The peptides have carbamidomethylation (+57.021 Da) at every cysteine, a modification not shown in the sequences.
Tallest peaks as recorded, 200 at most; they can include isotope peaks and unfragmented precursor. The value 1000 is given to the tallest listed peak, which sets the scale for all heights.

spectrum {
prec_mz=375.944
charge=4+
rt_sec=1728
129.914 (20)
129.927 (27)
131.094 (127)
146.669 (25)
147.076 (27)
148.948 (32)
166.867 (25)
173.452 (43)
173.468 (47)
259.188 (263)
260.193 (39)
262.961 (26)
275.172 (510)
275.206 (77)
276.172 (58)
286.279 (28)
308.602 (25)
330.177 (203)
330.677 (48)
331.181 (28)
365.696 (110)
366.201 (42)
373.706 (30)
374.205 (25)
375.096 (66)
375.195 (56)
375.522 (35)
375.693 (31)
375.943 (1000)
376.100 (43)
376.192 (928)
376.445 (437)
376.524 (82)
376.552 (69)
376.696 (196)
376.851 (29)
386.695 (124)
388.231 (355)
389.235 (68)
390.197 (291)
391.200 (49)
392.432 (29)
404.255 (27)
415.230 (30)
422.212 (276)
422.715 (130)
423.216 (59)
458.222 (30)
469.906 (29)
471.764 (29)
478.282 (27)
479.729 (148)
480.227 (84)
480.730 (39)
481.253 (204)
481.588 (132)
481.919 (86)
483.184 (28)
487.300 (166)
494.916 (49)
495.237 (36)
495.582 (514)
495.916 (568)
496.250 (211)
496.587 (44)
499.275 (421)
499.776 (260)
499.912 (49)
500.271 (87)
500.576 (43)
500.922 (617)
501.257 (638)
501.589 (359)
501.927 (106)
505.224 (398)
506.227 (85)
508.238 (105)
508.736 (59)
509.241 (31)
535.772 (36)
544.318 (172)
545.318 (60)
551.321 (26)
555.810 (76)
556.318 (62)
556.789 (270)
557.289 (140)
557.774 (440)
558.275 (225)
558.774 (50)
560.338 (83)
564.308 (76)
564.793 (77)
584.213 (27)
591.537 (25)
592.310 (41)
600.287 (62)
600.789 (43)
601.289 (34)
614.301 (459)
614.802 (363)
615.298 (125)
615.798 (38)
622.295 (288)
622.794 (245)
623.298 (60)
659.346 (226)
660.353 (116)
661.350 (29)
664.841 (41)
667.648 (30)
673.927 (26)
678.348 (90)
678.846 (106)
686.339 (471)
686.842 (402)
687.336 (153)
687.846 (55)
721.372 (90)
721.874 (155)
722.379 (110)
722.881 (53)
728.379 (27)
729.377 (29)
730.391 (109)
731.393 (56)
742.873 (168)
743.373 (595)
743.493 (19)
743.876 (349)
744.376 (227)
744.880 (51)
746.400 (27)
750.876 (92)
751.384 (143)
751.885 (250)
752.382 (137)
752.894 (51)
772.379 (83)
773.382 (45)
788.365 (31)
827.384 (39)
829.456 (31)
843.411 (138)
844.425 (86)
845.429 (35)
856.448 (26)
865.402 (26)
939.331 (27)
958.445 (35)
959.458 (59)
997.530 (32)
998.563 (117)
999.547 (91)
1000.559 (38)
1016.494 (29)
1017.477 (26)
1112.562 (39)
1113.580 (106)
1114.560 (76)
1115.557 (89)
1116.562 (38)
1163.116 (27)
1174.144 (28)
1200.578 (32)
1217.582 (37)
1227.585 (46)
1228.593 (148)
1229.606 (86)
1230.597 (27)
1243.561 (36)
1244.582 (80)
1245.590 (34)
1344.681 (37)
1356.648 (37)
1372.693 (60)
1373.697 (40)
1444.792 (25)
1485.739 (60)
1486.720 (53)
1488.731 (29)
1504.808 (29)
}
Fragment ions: y2 +KK = 275.206 | y5 +GVE = 560.338 | y7 +AD = 746.400 | z1 +K = 131.094 | z2 +K = 259.188 | z3 +E = 388.231 | z5 +GV = 544.318 | z6 +D = 659.346 | z6^2 = 330.177 | z7^2 +A = 365.696 | z8 +V = 829.456 | z8^2 = 415.230 | z10 +AP = 997.530 | z11 +D = 1112.562 | z11^2 = 556.789 | z12 +D = 1227.585 | z12^2 = 614.301 | z13^2 +K = 678.348 | c1 +E = 147.076 | c2 +K = 275.172 | c3 +D = 390.197 | c4 +D = 505.224 | c7 +APV = 772.379 | c7^2 = 386.695 | c8 +A = 843.411 | c8^2 = 422.212 | c9 +D = 958.445 | c9^2 = 479.729 | c10^2 +G = 508.238 | c11^2 +V = 557.774 | c12 +E = 1243.561 | c12^2 = 622.295 | c13^2 +K = 686.339 | z6+H = 660.353 | z7+H = 731.393 | z11+H = 1113.580 | precursor^4 = 375.943 | precursor^3 = 500.922 | precursor^2 = 750.876 | z2 iso1 = 260.193 | c2 iso1 = 276.172 | z6^2 iso1 = 330.677 | z6^2 iso2 = 331.181 | z7^2 iso1 = 366.201 | precursor^4 iso1 = 376.192 | precursor^4 iso2 = 376.445 | precursor^4 iso3 = 376.696 | z3 iso1 = 389.235 | c3 iso1 = 391.200 | c8^2 iso1 = 422.715 | c8^2 iso2 = 423.216 | c9^2 iso1 = 480.227 | c9^2 iso2 = 480.730 | precursor^3 iso1 = 501.257 | precursor^3 iso2 = 501.589 | precursor^3 iso3 = 501.927 | c4 iso1 = 506.227 | c10^2 iso1 = 508.736 | c10^2 iso2 = 509.241 | z5 iso1 = 545.318 | z11^2 iso1 = 557.289 | c11^2 iso1 = 558.275 | c11^2 iso2 = 558.774 | z12^2 iso1 = 614.802 | z12^2 iso2 = 615.298 | z12^2 iso3 = 615.798 | c12^2 iso1 = 622.794 | c12^2 iso2 = 623.298 | z6+H iso1 = 661.350 | z13^2 iso1 = 678.846 | c13^2 iso1 = 686.842 | precursor^2 iso1 = 751.384 | precursor^2 iso2 = 751.885 | precursor^2 iso3 = 752.382 | c7 iso1 = 773.382
Top candidate: EKDDAPVADGVEKK, probability 99%
Mods: none
Chemical formula: C63H105N17O25
Theoretical neutral mass: 1499.7468 Da
Share of listed intensity explained: 62%
Cleavages seen: 12 of 13
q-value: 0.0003
From protein: Neuromodulin (Gap43, P06837)
Protein positions: 68-81

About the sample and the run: The sample originates from Mus musculus. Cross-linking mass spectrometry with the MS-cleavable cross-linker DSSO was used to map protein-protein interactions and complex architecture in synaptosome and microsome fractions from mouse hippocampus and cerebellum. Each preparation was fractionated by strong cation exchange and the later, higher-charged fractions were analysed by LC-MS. Experimental condition: run type: fraction series; strain: C57BL/6; material: hippocampus; extract: synaptosome fraction; treatment: DSSO cross-linking; fraction: SCX fraction 17. Enzymatic digestion was performed using trypsin. Setup: LTQ Orbitrap Elite, ETD.